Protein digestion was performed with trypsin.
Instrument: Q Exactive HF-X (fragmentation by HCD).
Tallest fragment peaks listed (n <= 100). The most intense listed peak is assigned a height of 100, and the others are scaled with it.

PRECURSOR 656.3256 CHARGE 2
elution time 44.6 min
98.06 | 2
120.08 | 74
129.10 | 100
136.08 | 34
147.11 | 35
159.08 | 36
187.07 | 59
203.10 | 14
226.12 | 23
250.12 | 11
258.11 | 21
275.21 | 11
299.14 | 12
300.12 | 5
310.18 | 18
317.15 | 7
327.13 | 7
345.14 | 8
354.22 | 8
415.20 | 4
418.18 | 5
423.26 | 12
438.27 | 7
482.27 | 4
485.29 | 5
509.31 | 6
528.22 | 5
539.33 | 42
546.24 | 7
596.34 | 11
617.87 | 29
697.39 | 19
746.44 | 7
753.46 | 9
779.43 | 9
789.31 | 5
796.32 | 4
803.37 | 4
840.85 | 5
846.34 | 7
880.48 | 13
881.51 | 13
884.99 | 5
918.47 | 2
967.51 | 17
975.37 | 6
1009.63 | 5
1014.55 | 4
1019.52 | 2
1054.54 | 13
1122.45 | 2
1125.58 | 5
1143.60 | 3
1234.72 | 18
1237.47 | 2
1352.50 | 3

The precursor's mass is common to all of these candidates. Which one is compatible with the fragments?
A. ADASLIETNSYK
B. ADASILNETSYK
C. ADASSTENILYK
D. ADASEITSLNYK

ADASSTENILYK, candidate C.

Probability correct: 99%
Fragment assignments: 129.10 = y1-H2O, 187.07 = b2, 159.08 = a2, 147.11 = y1, 136.08 = imm. Y, 258.11 = b3, 310.18 = y2, 967.51 = y8, 880.48 = y7, 1054.54 = y9, 423.26 = y3, 779.43 = y6, 345.14 = b4, 317.15 = a4, 327.13 = b4-H2O, 1125.58 = y10